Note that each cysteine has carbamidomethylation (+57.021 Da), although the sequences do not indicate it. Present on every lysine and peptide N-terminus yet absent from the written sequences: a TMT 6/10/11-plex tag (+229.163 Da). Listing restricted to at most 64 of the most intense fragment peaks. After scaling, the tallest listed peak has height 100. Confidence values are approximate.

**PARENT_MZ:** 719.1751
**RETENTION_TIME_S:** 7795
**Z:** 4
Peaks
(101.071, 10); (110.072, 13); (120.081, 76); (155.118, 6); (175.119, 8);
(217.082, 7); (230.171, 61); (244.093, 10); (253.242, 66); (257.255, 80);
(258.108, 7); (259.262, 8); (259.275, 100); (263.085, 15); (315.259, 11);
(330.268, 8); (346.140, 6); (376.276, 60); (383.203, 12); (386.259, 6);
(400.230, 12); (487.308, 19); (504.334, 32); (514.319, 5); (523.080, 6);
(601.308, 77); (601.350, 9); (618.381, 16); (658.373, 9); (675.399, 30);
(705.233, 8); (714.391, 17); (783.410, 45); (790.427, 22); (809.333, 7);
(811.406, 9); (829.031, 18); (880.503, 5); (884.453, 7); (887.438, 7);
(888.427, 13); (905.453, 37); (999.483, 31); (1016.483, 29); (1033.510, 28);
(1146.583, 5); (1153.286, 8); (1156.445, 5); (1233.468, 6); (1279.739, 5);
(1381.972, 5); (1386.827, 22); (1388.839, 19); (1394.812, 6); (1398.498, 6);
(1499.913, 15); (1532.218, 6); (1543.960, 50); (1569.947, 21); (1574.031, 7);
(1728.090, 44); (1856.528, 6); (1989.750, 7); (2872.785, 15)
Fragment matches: cleaved tag (230.171), y1 (376.276), b7 (1543.960), b9 (1728.090), y6 (905.453), y2 (504.334), y4 (675.399), y7-NH3 (1016.483), y7 (1033.510), y5 (790.427), y2-NH3 (487.308), b8^2 (829.031), y3 (618.381), y6-NH3 (888.427), a1 (315.259), immonium Q (101.071), y4-NH3 (658.373), y3-NH3 (601.350), y6-H2O (887.438), y8 (1146.583)
Likeliest peptide: IKKLEEDLAIQDDGNQK (99%)
Modifications: only the fixed ones
Elemental formula: C115[13C]16H221N27[15N]4O39
Monoisotopic mass: 2872.6681 Da
Precursor mass error: +1.1 ppm
Intensity explained: 38%
Protein match: Myosin heavy chain (MGAL_10B062845, A0A8B6EPW8)
Position in protein: 505-521
Taxon: Mytilus galloprovincialis

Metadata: The material is from Mytilus galloprovincialis. Recorded for this sample: run type: fraction series; material: gills; mixed conditions: control, solvent control (acetone) and TDCPP 10 µg/L at 7 and 28 days; extract: high pH reversed-phase peptide fraction; fraction: fraction 5. Protein cleavage by trypsin. The mass spectrometer was LTQ Orbitrap Elite.